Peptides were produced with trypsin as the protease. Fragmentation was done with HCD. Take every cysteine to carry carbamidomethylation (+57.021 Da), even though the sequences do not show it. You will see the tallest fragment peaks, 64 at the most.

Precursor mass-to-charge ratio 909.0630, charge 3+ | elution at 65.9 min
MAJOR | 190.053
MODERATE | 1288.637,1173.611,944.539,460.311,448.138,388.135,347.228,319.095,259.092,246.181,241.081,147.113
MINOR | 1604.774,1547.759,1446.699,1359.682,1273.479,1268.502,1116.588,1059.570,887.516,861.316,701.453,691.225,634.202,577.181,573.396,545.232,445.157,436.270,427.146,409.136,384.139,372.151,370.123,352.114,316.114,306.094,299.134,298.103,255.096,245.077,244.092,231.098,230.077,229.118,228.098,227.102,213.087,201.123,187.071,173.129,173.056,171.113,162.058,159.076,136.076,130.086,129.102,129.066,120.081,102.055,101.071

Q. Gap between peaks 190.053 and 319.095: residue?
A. For a gap of 129.042, the match is glutamate (E), with residue mass 129.043.

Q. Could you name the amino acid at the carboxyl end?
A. Lysine (K)

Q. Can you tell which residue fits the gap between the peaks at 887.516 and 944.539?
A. The observed gap, 57.023, agrees with the residue mass of glycine (G), 57.021.

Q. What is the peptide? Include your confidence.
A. [Acetyl]-M[Oxidation]EEEGGSSGGAAGTSADGGDGGEQLLTVK (prob. 99%)

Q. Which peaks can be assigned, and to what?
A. 101.07 immonium Q | 102.06 immonium E | 129.07 internal-GA | 129.10 y1-H2O | 130.09 y1-NH3 | 147.11 y1 | 159.08 internal-GT | 162.06 a1 | 173.06 internal-DG | 173.13 internal-TV-CO | 187.07 internal-EG | 190.05 b1 | 201.12 internal-TV | 230.08 internal-DGG | 231.10 internal-EE-CO | 241.08 internal-EE-H2O | 244.09 internal-EGG | 246.18 y2 | 255.10 b2-CH4SO | 259.09 internal-EE | 298.10 internal-EEG-H2O | 316.11 internal-EEG | 319.10 b2 | 347.23 y3 | 370.12 internal-EEE-H2O | 372.15 internal-GGEQ | 384.14 b3-CH4SO | 388.14 internal-EEE | 445.16 internal-EEEG | 448.14 b3 | 460.31 y4 | 573.40 y5 | 577.18 b4 | 634.20 b5 | 691.23 b6 | 701.45 y6 | 887.52 y8 | 944.54 y9 | 1059.57 y10 | 1116.59 y11 | 1173.61 y12 | 1288.64 y13 | 1359.68 y14 | 1446.70 y15 | 1547.76 y16 | 1604.77 y17

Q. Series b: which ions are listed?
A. b1, b2, b3, b4, b5 and b6.